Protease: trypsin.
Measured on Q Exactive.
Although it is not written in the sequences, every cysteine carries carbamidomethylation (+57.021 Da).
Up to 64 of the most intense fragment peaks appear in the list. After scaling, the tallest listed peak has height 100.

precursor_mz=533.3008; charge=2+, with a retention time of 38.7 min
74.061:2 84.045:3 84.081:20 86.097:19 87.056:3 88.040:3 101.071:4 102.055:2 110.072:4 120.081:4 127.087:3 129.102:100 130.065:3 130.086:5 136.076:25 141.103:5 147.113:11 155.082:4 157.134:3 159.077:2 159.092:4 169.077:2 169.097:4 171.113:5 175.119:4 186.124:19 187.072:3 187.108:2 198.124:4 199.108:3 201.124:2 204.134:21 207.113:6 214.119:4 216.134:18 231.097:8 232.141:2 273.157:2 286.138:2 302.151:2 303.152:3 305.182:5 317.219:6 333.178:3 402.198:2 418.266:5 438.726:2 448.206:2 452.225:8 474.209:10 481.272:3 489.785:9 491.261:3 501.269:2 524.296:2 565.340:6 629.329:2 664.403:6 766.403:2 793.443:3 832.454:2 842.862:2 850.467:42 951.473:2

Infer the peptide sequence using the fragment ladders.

The precursor ion (m/z 533.3008, charge 2+) has a neutral mass of 1064.587 Da.

Start at 19.018 (water plus a proton) and follow the y series from the C-terminus:
y1 147.113: +128.095 = K
y2 204.134: +57.021 = G
y3 317.219: +113.085 = L/I
y4 418.266: +101.047 = T
y5 565.340: +147.074 = F
y6 664.403: +99.063 = V
y7 793.443: +129.040 = E
y8 850.467: +57.024 = G
Remaining mass between the last y ion and MH+: 215.13 = perhaps K + S (order unknown)

b ions, from the N-terminus, starting at a proton (1.007):
b2 216.134: +215.127 = perhaps K + S (order unknown)
b3 273.157: +57.023 = G
b4 402.198: +129.041 = E
b5 501.269: +99.071 = V

Partial sequence: {215.127}GEVFTLGK. L stands for leucine or isoleucine, which have the same mass.

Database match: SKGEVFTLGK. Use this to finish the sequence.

The gap of 215.127 is SK, calculated 215.127.
The peptide's calculated mass is 1064.587 Da.

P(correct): 99%
Peaks accounted for: T immonium 74.061; E-H2O immonium 84.045; K-NH3 immonium 84.081; L/I immonium 86.097; E immonium 102.055; F immonium 120.081; y(1)-H2O 129.102; y(1)-NH3 130.086; y(1) 147.113; y(2)-H2O 186.124; y(2)-NH3 187.108; b(2)-H2O 198.124; b(2)-NH3 199.108; y(2) 204.134; b(2) 216.134; b(3) 273.157; int. GEV 286.138; y(3) 317.219; b(4) 402.198; y(4) 418.266; y(9)-NH3²⁺ 481.272; y(9)²⁺ 489.785; b(5) 501.269; prec-H2O²⁺ 524.296; y(5) 565.340; y(6) 664.403; y(7) 793.443; y(8)-H2O 832.454; y(8) 850.467